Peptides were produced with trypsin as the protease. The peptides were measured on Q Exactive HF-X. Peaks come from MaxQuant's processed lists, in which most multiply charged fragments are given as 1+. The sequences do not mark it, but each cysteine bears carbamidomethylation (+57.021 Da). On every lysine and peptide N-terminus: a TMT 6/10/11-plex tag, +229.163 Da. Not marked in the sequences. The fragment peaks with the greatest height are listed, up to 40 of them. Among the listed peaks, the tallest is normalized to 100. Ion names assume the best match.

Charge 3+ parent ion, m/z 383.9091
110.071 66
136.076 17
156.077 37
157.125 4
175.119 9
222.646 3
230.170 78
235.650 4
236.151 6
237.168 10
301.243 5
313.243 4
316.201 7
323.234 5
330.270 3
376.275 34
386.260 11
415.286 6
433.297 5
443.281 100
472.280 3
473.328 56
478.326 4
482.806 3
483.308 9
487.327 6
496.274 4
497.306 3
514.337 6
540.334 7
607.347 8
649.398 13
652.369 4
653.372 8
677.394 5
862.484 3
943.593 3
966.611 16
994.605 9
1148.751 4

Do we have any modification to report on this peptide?
Negative.

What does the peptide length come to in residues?
Number of residues: 7.

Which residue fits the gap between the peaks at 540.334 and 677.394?
Peak-to-peak difference 137.060; matches histidine (H), residue mass 137.059.

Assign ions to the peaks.
376.275 [y1 +K] | 473.328 [y2 +P] | 237.168 [y2++] | 386.260 [b2 +VG] | 443.281 [b3 +G] | 540.334 [b4 +P] | 677.394 [b5 +H] | 301.243 [a1] | 415.286 [a3] | 649.398 [a5] | 110.071 [H immonium] | 230.170 [cleaved tag]

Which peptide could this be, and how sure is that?
VGGPHPK
Chance of being right: 95%

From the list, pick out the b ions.
b2, b3, b4 and b5.

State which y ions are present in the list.
y1 and y2.